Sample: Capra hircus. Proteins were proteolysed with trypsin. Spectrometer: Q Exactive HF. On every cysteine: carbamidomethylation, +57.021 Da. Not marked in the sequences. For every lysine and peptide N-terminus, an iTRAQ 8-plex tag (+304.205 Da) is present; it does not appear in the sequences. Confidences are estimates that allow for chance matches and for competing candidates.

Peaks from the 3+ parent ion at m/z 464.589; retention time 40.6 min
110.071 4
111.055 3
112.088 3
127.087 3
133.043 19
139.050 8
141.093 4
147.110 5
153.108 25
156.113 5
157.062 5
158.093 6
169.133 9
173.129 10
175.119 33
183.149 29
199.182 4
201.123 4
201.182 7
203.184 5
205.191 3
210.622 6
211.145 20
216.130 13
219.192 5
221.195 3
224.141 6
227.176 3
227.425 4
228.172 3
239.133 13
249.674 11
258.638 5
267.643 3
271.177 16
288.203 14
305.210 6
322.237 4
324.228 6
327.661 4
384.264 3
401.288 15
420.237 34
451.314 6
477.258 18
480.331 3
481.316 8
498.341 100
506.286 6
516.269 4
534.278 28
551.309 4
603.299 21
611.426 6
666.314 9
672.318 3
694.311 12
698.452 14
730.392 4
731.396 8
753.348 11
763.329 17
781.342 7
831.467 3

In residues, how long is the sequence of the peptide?
Its length is 10 residues.

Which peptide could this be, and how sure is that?
DGGCSLPILR [0.99]

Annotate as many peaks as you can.
175.119 (y1); 288.203 (y2); 401.288 (y3); 498.341 (y4); 249.674 (y4++); 611.426 (y5); 698.452 (y6); 420.237 (b1); 477.258 (b2); 534.278 (b3); 694.311 (b4); 781.342 (b5); 158.093 (y1-NH3); 271.177 (y2-NH3); 384.264 (y3-NH3); 480.331 (y4-H2O); 481.316 (y4-NH3); 516.269 (b3-H2O); 763.329 (b5-H2O); 506.286 (a3); 666.314 (a4); 753.348 (a5); 173.129 (internal-SL-CO); 183.149 (internal-LP-CO); 199.182 (internal-IL-CO); 201.123 (internal-SL); 211.145 (internal-LP); 227.176 (internal-IL); 324.228 (internal-LPI); 112.088 (R-NH3 immonium); 133.043 (C(cam) immonium); 305.210 (intact tag)

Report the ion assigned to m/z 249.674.
m/z 249.674 is assigned as y4++, that is, the last 4 residues (PILR), charge 2+.

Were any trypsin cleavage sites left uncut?
Zero missed sites.

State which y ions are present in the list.
y1, y2, y3, y4, y5 and y6.